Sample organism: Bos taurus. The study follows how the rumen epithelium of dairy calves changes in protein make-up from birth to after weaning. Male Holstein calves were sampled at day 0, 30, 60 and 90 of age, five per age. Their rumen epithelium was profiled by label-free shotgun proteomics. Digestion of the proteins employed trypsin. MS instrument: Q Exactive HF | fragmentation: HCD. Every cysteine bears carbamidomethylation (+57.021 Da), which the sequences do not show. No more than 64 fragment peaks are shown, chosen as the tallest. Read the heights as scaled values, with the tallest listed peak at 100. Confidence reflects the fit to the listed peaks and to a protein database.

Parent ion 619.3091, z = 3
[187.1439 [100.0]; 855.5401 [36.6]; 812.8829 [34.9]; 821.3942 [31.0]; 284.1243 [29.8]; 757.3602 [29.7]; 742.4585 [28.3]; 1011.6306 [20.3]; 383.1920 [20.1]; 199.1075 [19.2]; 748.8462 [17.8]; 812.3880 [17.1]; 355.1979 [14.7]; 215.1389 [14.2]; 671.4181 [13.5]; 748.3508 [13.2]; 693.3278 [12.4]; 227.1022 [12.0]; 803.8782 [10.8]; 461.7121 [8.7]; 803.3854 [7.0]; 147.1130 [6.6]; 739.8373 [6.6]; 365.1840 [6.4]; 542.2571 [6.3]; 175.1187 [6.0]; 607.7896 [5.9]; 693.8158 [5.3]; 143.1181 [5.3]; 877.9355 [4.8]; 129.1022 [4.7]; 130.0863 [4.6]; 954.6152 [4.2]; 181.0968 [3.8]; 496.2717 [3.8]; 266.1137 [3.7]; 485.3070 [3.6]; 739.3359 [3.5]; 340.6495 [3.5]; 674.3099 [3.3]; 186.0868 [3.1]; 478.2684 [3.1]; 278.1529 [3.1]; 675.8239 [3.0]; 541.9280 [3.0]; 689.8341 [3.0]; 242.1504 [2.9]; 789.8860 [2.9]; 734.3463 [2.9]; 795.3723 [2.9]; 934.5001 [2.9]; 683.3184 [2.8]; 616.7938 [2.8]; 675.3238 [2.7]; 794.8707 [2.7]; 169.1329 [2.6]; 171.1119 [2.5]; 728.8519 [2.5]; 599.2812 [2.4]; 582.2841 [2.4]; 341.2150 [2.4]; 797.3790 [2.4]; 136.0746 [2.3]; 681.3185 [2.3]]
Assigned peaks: 147.11 [y(1)], 278.15 [y(2)], 365.18 [y(3)], 478.27 [y(4)], 934.50 [y(8)], 728.85 [y(12)^2], 757.36 [y(13)^2], 821.39 [y(14)^2], 877.94 [y(15)^2], 215.14 [b(2)], 129.10 [y(1)-18], 130.09 [y(1)-17], 748.85 [y(13)-17^2], 812.39 [y(14)-18^2], 812.88 [y(14)-17^2], 383.19 [b(4)-17], 496.27 [b(5)-17], 187.14 [a(2)], 143.12 [int(GL-28)], 171.11 [int(GL)], 186.09 [int(QG)], 242.15 [int(LQ)]
Proposed peptide: TLQGLEIELQSQLSMK and a calcium ion in place of two protons (+37.947 Da), position not fixed by the fragments (uncertain); alternatively TIQGLEIELQSQLSMK plus a calcium ion in place of two protons (+37.947 Da), site not determined (uncertain)
The sequence fits with Ile and with Leu.